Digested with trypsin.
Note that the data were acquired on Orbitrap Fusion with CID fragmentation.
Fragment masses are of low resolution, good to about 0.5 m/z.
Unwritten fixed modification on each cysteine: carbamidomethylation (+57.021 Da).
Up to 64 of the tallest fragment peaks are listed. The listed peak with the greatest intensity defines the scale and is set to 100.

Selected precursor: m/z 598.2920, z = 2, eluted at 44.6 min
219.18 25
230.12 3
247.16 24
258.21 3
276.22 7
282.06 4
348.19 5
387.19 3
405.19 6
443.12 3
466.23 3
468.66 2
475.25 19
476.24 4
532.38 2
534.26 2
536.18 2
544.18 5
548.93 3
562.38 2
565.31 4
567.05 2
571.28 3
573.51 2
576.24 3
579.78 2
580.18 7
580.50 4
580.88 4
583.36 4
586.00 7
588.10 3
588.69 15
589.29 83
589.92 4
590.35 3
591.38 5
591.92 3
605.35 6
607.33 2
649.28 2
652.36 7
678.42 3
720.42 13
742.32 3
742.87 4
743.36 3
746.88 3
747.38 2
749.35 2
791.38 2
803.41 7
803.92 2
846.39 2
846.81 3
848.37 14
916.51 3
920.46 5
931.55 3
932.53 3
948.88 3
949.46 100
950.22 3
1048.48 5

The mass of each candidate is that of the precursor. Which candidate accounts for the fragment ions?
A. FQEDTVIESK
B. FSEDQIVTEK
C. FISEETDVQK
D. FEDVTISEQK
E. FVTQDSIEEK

Answer: E, FVTQDSIEEK.

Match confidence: 99%
What each peak is:
276.22,y2
405.19,y3
605.35,y5
720.42,y6
848.37,y7
949.46,y8
475.25,y8++
1048.48,y9
247.16,b2
348.19,b3
591.38,b5
678.42,b6
791.38,b7
920.46,b8
258.21,y2-H2O
387.19,y3-H2O
931.55,y8-H2O
932.53,y8-NH3
219.18,a2
589.29,precursor-H2O++